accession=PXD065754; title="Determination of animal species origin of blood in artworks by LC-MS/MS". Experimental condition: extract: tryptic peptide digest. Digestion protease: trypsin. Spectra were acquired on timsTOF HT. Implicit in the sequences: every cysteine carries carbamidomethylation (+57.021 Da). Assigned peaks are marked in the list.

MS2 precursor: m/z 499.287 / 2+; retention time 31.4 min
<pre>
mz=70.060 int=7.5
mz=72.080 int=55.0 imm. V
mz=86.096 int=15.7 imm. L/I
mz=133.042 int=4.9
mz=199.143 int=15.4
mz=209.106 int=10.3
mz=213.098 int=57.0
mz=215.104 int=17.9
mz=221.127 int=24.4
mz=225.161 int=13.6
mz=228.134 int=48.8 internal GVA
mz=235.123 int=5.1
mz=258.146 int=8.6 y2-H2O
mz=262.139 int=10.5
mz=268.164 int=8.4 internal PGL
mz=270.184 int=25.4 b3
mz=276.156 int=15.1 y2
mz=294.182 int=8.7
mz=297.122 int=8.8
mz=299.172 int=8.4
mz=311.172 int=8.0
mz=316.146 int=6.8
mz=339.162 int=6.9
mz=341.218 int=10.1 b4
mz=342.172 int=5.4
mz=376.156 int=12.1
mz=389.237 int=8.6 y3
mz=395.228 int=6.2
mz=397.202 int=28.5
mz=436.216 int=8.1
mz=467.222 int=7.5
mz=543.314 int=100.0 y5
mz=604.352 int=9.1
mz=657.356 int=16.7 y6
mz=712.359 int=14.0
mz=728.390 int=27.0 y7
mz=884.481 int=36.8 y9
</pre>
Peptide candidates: {"IGVANPGLQ(+0.98)K": "very high, 99%"}
Matched intensity: 55%
Residues the ladder does not order: G2-V3, P6-G7, Q9-K10